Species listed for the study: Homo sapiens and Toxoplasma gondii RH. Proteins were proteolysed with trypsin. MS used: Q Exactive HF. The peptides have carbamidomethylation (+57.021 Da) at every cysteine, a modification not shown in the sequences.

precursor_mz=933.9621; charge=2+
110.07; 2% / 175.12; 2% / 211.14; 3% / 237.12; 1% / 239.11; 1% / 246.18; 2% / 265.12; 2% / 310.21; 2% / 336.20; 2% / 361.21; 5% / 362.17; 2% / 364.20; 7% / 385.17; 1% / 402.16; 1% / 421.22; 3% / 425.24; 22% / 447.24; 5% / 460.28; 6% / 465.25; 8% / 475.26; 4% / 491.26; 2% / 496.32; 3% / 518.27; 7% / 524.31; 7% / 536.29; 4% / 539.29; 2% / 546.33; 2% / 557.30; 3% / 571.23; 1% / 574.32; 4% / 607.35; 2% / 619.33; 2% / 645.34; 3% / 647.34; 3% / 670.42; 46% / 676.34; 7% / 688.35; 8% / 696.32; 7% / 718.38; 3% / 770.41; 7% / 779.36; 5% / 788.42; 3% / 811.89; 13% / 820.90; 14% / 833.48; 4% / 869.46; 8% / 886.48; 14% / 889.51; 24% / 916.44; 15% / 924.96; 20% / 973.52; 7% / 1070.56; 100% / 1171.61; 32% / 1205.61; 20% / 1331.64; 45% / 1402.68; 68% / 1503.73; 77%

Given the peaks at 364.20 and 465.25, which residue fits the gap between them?
The gap comes to 101.05. The residue that fits is threonine (T), residue mass 101.05.

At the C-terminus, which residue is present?
Arginine, written R.

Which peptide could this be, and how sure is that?
(ac)-ALHTACTPSPLGGAASASR
Est. probability: 99%

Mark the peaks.
* 110.07 = imm(H)
* 175.12 = y_1
* 211.14 = internal PL
* 239.11 = internal HT
* 336.20 = a_3
* 364.20 = b_3
* 447.24 = b_4-H2O
* 465.25 = b_4
* 491.26 = y_5
* 518.27 = b_5-H2O
* 536.29 = b_5
* 619.33 = y_7
* 676.34 = y_8
* 696.32 = b_6
* 779.36 = b_7-H2O
* 811.89 = y_17-H2O++
* 820.90 = y_17++
* 869.46 = y_10-NH3
* 886.48 = y_10
* 924.96 = prec-H2O++
* 973.52 = y_11
* 1070.56 = y_12
* 1171.61 = y_13
* 1331.64 = y_14
* 1402.68 = y_15
* 1503.73 = y_16

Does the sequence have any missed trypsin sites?
No site was missed.

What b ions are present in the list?
b3, b4, b5 and b6.

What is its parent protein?
ethanolamine kinase (BN1205_108010, B6KRE3, Toxoplasma gondii), residues 2 to 20.